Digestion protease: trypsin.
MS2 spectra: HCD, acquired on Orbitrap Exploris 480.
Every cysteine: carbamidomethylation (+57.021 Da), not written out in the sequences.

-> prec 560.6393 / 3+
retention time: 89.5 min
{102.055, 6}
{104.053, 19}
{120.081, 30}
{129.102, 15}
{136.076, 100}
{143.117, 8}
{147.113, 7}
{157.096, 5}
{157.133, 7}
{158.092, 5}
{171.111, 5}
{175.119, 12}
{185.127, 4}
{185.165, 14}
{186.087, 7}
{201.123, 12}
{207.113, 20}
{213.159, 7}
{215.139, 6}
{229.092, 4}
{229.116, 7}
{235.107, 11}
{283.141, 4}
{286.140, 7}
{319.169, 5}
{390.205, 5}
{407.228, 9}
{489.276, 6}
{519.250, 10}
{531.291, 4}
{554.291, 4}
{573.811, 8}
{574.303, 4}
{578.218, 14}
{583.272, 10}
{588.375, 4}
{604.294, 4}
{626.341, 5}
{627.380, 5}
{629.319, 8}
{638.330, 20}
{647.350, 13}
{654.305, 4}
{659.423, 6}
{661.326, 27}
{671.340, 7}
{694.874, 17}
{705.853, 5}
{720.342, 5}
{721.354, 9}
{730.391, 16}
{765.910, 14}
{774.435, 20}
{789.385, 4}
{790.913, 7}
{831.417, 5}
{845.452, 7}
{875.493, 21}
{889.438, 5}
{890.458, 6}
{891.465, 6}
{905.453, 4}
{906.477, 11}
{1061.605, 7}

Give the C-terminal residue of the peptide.
It is arginine (R).

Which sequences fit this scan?
1. VGIDSFSVTN(+0.98)ATALKR: 0.99

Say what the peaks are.
120.081	F immonium
129.102	a2
157.096	b2
158.092	y1-NH3
175.119	y1
286.140	internal GID
531.291	y10^2
588.375	y5
659.423	y6
705.853	y13^2
774.435	y7
790.913	y15^2
875.493	y8
1061.605	y10

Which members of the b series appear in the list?
b2.